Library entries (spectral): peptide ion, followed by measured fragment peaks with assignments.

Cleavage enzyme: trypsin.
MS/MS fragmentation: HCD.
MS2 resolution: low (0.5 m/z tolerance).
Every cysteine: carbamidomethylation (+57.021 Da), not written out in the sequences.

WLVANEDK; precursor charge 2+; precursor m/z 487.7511
101.03	6	?
102.06	14	?
110.02	22	?
114.96	15	?
120.10	17	?
129.06	69	y1-H2O
130.06	70	y1-NH3
131.00	16	?
132.04	29	?
135.02	7	?
136.07	7	?
141.00	11	?
142.04	7	?
143.05	18	?
144.02	10	?
147.04	35	y1
148.05	11	?
155.00	10	?
156.04	6	?
157.02	11	?
158.07	11	?
159.06	100	?
160.02	34	?
160.91	8	?
163.08	8	?
168.05	9	?
168.96	7	?
170.02	81	?
170.75	6	?
171.10	13	?
173.13	31	?
175.04	11	?
176.02	12	?
178.03	27	?
184.10	9	?
185.09	20	?
186.05	26	?
187.05	34	?
192.06	12	?
197.16	8	?
198.06	7	?
199.05	18	?
200.11	43	?
201.02	16	?
203.05	10	?
210.05	27	?
210.98	9	?
212.07	6	?
213.11	18	?
216.08	11	?
220.15	9	?
224.08	9	?
226.06	16	?
227.17	25	?
228.07	10	?
229.05	15	?
235.05	11	?
244.07	16	y2-H2O or y4-H2O^2
245.06	13	?
255.10	71	?
256.13	13	?
258.07	7	?
259.01	6	?
260.08	18	?
262.05	30	y2
268.16	6	?
270.09	11	?
272.13	76	a2
272.98	11	?
276.08	7	?
283.09	16	?
284.09	13	?
285.05	10	?
286.14	11	?
293.99	8	?
300.13	22	b2
315.16	10	?
326.03	15	?
337.04	7	?
341.09	9	?
357.08	8	?
359.00	12	?
373.13	30	y3-H2O
386.23	8	?
391.14	17	y3
395.02	7	?
413.98	9	?
430.05	12	?
470.23	19	b4
505.21	35	y4
506.26	10	y4 iso1
559.23	9	?
576.19	62	y5
577.13	10	y5 iso1
614.19	8	?
634.20	8	?
675.32	73	y6
676.24	15	y6 iso1
788.32	32	y7
789.30	10	y7 iso1
Match confidence: almost certain

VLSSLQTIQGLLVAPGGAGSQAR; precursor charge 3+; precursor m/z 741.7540
155.08	5	?
171.11	2	?
175.05	7	y1
185.08	9	a2
186.00	2	?
212.06	5	?
213.20	6	b2
237.93	2	?
241.89	4	?
252.06	3	?
253.11	2	?
255.04	3	?
269.01	2	?
281.89	2	?
284.30	3	?
299.25	3	?
300.08	3	?
325.09	3	?
369.12	2	b4-H2O
384.17	3	?
387.71	2	?
392.21	2	?
400.66	21	y9^2
401.19	12	?
408.23	3	?
409.05	4	?
412.50	3	?
413.28	2	?
436.20	4	?
461.22	3	y4
464.25	3	?
468.17	3	?
472.26	4	?
482.19	2	?
483.26	2	?
499.23	3	?
511.54	2	?
514.26	9	b10^2
514.67	2	?
515.12	3	?
518.21	4	y5
555.13	4	?
589.12	5	?
612.29	3	?
613.25	5	?
624.23	5	?
628.26	2	?
630.24	3	?
646.17	9	y7
646.51	5	?
647.43	3	?
660.31	3	?
678.29	3	?
683.34	3	?
703.30	35	y8
704.34	9	y8 iso1
710.26	2	?
729.24	5	?
737.79	2	?
738.41	2	?
762.45	4	?
782.35	3	y9-H2O
783.40	9	y9-NH3
784.34	2	y9-NH3 iso1
789.34	2	?
796.51	2	?
798.30	2	?
800.38	100	y9
801.36	21	y9 iso1
802.40	4	?
806.30	5	?
815.27	4	?
824.40	5	b8-H2O
841.40	2	?
842.40	3	b8
853.38	4	?
867.43	3	?
871.36	22	y10
871.86	4	?
872.35	6	?
906.60	2	?
914.32	4	?
928.50	4	?
970.47	16	y11 or b9
971.43	5	?
994.41	2	?
1009.45	4	?
1010.43	3	?
1027.54	12	b10
1028.35	3	b10 iso1
1083.53	3	y12
1094.32	3	?
1112.77	2	?
1113.70	2	?
1122.58	7	b11-H2O
1140.68	6	b11
1141.49	4	b11 iso1
1203.22	2	?
1253.60	3	?
1358.53	2	?
Match confidence: almost certain

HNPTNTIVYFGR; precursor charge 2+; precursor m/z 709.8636
120.04	12	immonium F
129.08	5	?
135.96	4	immonium Y
145.11	4	?
160.07	5	?
166.86	3	?
171.05	7	?
173.17	4	?
175.08	9	y1
178.01	22	?
178.92	3	?
180.02	4	?
185.11	4	?
192.98	6	?
207.03	22	?
210.10	8	?
217.05	3	?
224.04	7	a2
224.95	6	?
232.94	3	?
235.12	20	b2-NH3
246.12	5	?
252.02	43	b2
252.39	5	?
252.96	4	?
258.13	4	?
278.05	4	?
295.14	3	?
308.05	4	?
314.96	3	?
323.21	5	?
328.09	4	?
332.03	3	b3-NH3
341.12	5	?
345.02	6	?
352.40	4	?
378.01	3	?
380.19	4	?
382.06	4	?
396.11	3	?
402.01	4	?
414.24	4	?
426.95	3	?
428.03	6	?
438.21	10	?
442.99	3	?
453.24	3	?
474.17	3	?
479.61	4	?
499.29	5	?
525.26	4	?
532.01	4	?
532.69	4	?
540.77	3	?
542.19	7	y4
555.19	7	?
562.13	4	?
566.08	3	?
569.21	4	?
573.10	3	?
577.49	6	?
579.24	3	?
599.54	3	?
613.19	4	?
637.32	3	?
641.16	7	?
641.57	3	?
642.10	3	?
647.28	4	b6-H2O
665.23	5	b6
676.35	12	?
700.87	3	?
701.77	4	?
723.82	4	?
744.19	3	?
754.37	11	y6
755.28	3	y6 iso1
766.33	4	?
779.26	3	?
800.14	4	?
836.45	4	?
846.35	3	?
855.34	5	y7
856.27	3	y7 iso1
908.52	5	?
914.44	6	?
950.35	6	?
969.52	7	y8
1070.61	8	y9
1088.34	3	?
1123.56	7	?
1124.57	3	?
1150.50	6	y10-NH3
1167.51	100	y10
1168.06	11	?
1168.51	38	?
1281.69	9	y11
1282.36	3	?
1292.50	3	?
1293.62	7	?
Match confidence: almost certain

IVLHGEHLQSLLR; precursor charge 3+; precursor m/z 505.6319
125.06	14	?
127.05	10	?
129.08	20	?
130.07	10	?
131.08	9	?
133.03	9	?
134.97	15	?
136.06	19	?
136.98	10	?
138.95	10	?
142.08	24	?
143.14	12	?
145.03	23	?
146.99	91	?
149.03	20	?
159.03	16	?
160.01	50	?
165.02	9	?
166.99	10	?
168.94	9	?
171.06	11	?
173.14	16	?
175.01	19	y1
176.02	14	?
177.02	10	?
178.02	100	?
179.21	10	?
180.99	10	?
183.18	11	?
185.14	30	a2
186.17	10	?
187.05	11	?
188.99	15	?
191.05	25	?
193.02	9	?
193.96	14	?
195.03	15	?
197.08	12	?
199.09	18	?
200.13	23	?
201.05	15	?
203.04	11	?
204.97	13	?
210.01	91	?
211.01	11	?
212.01	14	?
213.10	21	b2
219.02	9	?
221.04	10	?
223.07	12	?
226.91	9	?
228.11	27	?
233.06	10	?
234.11	10	?
235.06	12	?
237.10	16	?
244.09	10	?
245.02	11	?
251.02	19	?
260.10	9	?
262.07	25	?
276.01	14	?
278.10	13	?
283.11	9	?
288.27	14	?
294.03	35	?
296.11	10	?
299.15	9	?
324.05	9	?
325.96	9	?
341.18	46	?
342.17	11	?
366.09	8	?
379.75	9	?
397.33	10	?
400.86	10	?
418.84	11	?
426.95	10	?
427.97	13	?
433.70	13	y7^2
445.07	11	?
458.15	8	?
469.10	9	?
471.17	9	?
487.14	11	?
488.17	26	y4
519.33	10	?
546.29	9	?
555.11	8	?
595.22	19	y10^2
595.79	10	?
599.26	10	y5-NH3
616.32	18	y5
643.23	14	?
648.26	8	?
729.41	14	y6
783.50	8	?
866.43	13	y7
995.52	11	y8
1052.51	26	y9
Match confidence: almost certain

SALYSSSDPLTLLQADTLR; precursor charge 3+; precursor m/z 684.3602
146.97	8	?
159.06	18	b2
175.01	35	y1
178.00	25	?
179.03	7	?
183.10	17	?
197.10	9	?
199.10	10	?
207.02	8	?
211.14	12	?
215.06	12	?
226.14	12	?
227.14	13	?
228.15	8	?
229.09	8	?
242.09	11	?
243.10	15	?
244.13	17	a3
249.01	11	?
250.99	13	?
272.12	29	b3
273.18	7	?
277.06	9	?
288.14	7	y2
294.19	27	?
303.30	9	?
312.15	28	?
313.09	8	?
317.20	7	?
332.03	9	?
340.98	15	?
345.20	12	?
351.00	8	?
354.22	12	?
358.70	11	?
359.09	10	?
359.70	8	?
377.03	10	?
381.14	9	?
389.12	47	y3
389.57	8	?
399.17	13	?
407.30	8	?
421.02	8	?
425.31	13	?
429.15	9	?
435.02	9	?
455.89	8	?
462.08	13	?
466.32	7	?
474.08	9	?
478.94	7	?
482.28	9	?
504.06	28	?
504.48	13	?
505.18	8	?
522.30	16	b5
536.69	8	?
540.21	11	?
558.29	12	y5-NH3
564.39	7	?
565.31	9	?
575.24	65	y5
576.25	12	y5 iso1
594.88	40	?
595.93	28	?
613.96	8	?
617.23	12	?
619.15	7	?
645.53	16	?
666.16	8	?
670.20	8	?
687.12	9	?
689.33	10	?
697.60	8	?
702.19	10	?
703.34	100	y6
704.45	25	y6 iso1
739.30	8	b14^2
740.40	9	?
766.23	7	?
787.24	11	?
794.10	8	?
798.38	9	y7-H2O
811.34	18	b8
816.41	70	y7
817.31	12	y7 iso1
824.30	8	?
913.44	8	?
926.36	8	?
929.51	39	y8
1012.57	10	y9-H2O
1030.50	80	y9
1040.56	7	?
1143.64	13	y10
1193.36	7	?
1223.40	8	?
1240.49	14	?
1240.90	15	?
1355.54	10	?
Match confidence: almost certain

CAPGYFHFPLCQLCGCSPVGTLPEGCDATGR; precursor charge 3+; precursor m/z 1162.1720
158.98	5	?
169.08	6	?
175.05	9	y1
200.07	5	?
204.05	21	a2
213.15	5	?
214.07	7	?
215.07	7	?
218.04	5	?
232.08	10	y2
254.11	5	?
272.05	6	?
289.03	7	?
312.14	6	?
336.99	9	?
356.01	5	?
389.05	7	?
402.18	5	?
404.21	20	y4
414.09	5	?
436.72	5	?
460.91	5	?
465.09	6	?
471.14	5	?
481.67	9	y9^2 or b8-H2O^2
519.22	7	y5
552.03	6	?
602.25	8	?
607.22	8	?
624.15	5	?
659.98	8	?
679.29	5	y6
681.83	5	?
695.33	5	?
716.23	7	?
736.22	27	y7
749.30	24	?
749.66	5	?
750.34	6	?
751.36	6	?
761.67	5	?
788.19	5	?
805.32	11	a7
816.39	5	?
833.35	8	b7
834.44	7	?
865.23	5	y8
867.20	5	?
876.51	5	?
903.71	6	?
911.36	5	?
912.95	5	?
918.42	6	?
920.39	6	?
926.33	7	?
932.44	6	?
935.43	6	?
937.17	6	?
944.28	6	?
947.37	6	y18^2
952.36	8	a8
959.38	6	?
962.36	100	y9
963.30	40	y9 iso1
964.25	12	?
972.31	6	?
980.35	17	b8
981.37	9	b8 iso1
982.26	5	?
985.24	5	?
1035.40	5	?
1043.26	6	?
1056.85	7	?
1075.47	17	y10
1076.32	7	y10 iso1
1083.39	9	?
1113.39	9	?
1176.48	7	y11
1177.46	11	?
1190.48	5	b10
1202.99	6	?
1216.51	6	y12-NH3
1233.49	33	y12
1234.20	12	?
1234.63	5	?
1235.52	8	?
1247.57	7	?
1331.70	7	?
1334.62	6	?
1375.47	7	?
1411.70	5	y14-H2O
1429.62	38	y14
1430.27	8	?
1430.66	7	?
1478.63	6	b12
1516.65	10	y15
1550.47	6	?
1564.85	5	?
1733.69	7	?
1746.75	5	?
Match confidence: almost certain